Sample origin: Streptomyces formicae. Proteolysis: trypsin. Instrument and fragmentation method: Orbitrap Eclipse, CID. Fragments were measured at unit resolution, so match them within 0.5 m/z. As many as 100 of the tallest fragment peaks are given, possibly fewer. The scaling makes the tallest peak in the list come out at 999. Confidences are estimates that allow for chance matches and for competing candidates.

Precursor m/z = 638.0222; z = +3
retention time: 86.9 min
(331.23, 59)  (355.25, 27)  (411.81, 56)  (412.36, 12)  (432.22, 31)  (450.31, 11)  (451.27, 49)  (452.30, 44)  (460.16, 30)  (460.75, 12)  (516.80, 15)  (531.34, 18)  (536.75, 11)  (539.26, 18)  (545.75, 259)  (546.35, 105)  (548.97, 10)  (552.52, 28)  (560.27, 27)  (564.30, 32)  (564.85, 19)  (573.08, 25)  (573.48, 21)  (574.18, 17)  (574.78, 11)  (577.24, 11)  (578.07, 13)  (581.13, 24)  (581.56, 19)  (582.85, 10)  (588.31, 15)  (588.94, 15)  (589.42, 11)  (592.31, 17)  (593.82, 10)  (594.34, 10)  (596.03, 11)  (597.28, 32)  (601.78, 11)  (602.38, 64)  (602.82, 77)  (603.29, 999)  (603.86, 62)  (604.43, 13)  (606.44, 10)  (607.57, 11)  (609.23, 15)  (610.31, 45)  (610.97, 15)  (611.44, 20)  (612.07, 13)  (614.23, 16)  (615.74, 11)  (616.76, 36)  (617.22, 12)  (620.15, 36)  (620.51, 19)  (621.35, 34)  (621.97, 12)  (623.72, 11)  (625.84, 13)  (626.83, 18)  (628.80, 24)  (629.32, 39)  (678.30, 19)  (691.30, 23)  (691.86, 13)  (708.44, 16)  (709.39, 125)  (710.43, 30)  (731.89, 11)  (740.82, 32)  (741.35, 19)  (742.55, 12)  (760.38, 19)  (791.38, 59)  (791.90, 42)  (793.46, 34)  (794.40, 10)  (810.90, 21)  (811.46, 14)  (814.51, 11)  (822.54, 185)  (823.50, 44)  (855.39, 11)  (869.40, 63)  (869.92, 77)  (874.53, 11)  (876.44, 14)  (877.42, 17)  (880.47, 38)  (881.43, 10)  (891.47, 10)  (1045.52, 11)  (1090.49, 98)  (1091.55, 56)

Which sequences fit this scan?
[+304.2071]-SFAVLPLSDM[+15.9949]VTGVR
How sure: 99%

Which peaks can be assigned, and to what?
m/z 331.23: y3
m/z 545.75: y10 2+
m/z 602.38: y11 2+
m/z 610.31: b3
m/z 709.39: b4
m/z 710.43: b4 isotope
m/z 793.46: y7
m/z 794.40: y7 isotope
m/z 822.54: b5
m/z 823.50: b5 isotope
m/z 880.47: y8
m/z 881.43: y8 isotope
m/z 1090.49: y10
m/z 1091.55: y10 isotope

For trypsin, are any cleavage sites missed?
The peptide contains none.